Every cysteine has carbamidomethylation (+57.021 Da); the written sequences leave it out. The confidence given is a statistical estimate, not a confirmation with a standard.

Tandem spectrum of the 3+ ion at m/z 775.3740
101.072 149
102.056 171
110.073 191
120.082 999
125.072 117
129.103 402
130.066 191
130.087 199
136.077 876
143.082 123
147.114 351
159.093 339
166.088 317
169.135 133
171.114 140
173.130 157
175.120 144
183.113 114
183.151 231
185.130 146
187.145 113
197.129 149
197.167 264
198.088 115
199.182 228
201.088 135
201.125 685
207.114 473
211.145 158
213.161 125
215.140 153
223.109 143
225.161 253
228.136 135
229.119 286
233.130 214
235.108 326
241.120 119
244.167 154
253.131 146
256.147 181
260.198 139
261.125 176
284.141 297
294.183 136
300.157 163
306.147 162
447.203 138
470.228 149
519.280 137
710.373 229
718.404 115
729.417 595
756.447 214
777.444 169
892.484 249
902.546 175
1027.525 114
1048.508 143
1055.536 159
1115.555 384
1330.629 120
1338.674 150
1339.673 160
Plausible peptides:
#1 DLADVDDEIPWYYPLSGDLK 90%
PTMs: none
Elemental formula: C107H154N22O36
Monoisotopic mass: 2323.0896 Da
Precursor mass error: +4.5 ppm
Explained intensity: 37%
Bond coverage: 8 of 19
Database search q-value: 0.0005
Species: Candida albicans
Ion assignments:
  102.056 imm. E
  129.103 y1-H2O
  130.087 y1-NH3
  136.077 imm. Y
  147.114 y1
  159.093 imm. W
  201.125 a2
  229.119 b2
  260.198 y2
  300.157 b3
  447.203 internal PWY
  470.228 internal PLSGD
  519.280 y5
  729.417 y7
  892.484 y8
  1048.508 y18++
  1338.674 y11
  1339.673 y11 isotope

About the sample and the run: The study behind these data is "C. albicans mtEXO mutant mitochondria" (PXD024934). The sample comes from Candida albicans. Sample conditions: material: isolated mitochondria; extract: FASP trypsin digest. The protease used was trypsin. The measurements used LTQ Orbitrap Elite as the mass spectrometer and HCD for fragmentation.